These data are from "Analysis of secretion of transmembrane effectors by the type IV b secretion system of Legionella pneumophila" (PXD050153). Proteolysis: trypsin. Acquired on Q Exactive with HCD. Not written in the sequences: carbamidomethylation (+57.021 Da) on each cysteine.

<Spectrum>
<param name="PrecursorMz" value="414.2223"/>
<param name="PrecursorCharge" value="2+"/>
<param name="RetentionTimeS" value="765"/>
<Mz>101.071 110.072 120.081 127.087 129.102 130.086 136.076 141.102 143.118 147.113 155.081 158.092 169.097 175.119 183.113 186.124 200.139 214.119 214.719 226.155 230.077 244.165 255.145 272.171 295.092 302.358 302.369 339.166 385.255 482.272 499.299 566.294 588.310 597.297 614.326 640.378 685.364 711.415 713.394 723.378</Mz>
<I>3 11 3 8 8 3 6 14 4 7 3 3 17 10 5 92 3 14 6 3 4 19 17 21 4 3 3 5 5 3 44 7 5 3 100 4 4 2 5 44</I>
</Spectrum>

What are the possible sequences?
NVDNIPR
P(correct): 99%

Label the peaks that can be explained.
mz,ion
175.119,y1
272.171,y2
385.255,y3
499.299,y4
614.326,y5
713.394,y6
214.119,b2
158.092,y1-NH3
255.145,y2-NH3
482.272,y4-NH3
597.297,y5-NH3
186.124,a2
230.077,DN internal

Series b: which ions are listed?
b2.

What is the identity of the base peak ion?
Ion: y5. m/z: 614.326. Corresponds to the last 5 residues (DNIPR), charge 1+.

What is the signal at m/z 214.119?
m/z 214.119 represents b2, namely the first 2 residues (NV), charge 1+.